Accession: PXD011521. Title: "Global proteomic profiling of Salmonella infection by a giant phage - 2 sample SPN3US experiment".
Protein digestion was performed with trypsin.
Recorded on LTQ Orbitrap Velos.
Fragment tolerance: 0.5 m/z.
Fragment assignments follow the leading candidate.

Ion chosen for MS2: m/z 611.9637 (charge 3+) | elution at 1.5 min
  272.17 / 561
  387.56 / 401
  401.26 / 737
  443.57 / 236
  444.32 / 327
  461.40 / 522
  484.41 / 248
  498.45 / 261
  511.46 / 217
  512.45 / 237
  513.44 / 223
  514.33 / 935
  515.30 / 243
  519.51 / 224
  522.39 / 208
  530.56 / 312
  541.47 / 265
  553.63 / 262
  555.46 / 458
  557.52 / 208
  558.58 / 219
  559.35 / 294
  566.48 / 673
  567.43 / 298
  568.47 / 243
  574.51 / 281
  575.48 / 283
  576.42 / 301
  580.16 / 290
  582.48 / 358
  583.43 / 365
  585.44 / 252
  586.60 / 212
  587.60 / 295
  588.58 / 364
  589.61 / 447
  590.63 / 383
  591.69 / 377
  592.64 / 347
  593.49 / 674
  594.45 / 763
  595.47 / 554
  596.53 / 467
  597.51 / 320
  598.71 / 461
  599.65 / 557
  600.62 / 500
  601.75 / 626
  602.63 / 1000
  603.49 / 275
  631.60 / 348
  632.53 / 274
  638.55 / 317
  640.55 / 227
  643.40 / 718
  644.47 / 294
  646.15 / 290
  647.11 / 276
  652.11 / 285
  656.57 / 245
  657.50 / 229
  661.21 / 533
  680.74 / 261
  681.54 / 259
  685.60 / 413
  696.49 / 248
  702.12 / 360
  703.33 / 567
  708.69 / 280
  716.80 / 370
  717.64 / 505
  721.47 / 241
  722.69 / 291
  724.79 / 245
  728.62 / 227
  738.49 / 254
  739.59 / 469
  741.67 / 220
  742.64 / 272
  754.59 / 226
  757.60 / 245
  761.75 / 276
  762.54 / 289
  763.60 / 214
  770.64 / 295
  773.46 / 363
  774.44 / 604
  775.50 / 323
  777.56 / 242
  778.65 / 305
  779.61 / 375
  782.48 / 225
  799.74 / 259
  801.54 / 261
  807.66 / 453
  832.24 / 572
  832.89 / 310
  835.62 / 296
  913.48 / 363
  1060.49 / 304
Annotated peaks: [(272.17, "y2 +PR"), (401.26, "y3 +E"), (514.33, "y4 +I"), (643.40, "y5 +E"), (774.44, "y6 +M"), (566.48, "y9^2+ +PLF"), (638.55, "y11^2+ +GS"), (739.59, "y13^2+ +SD"), (832.89, "y14^2+ +W"), (444.32, "b4"), (559.35, "b5 +D"), (703.33, "b7 +GS"), (913.48, "b9 +PL"), (1060.49, "b10 +F"), (717.64, "b13^2+ +MEI"), (515.30, "y4 13C"), (644.47, "y5 13C"), (775.50, "y6 13C")]
Candidate: GIWSDGSPLFMEIEPR (prob. 0.99)
Mods: none | Theoretical neutral mass: 1832.8767 Da | Precursor mass error: -4.1 ppm | Share of listed intensity explained: 24% | Bond coverage: 11 of 15 | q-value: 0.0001 | Residues the ladder does not order: G1-I2, G6-S7, P8-L9, P15-R16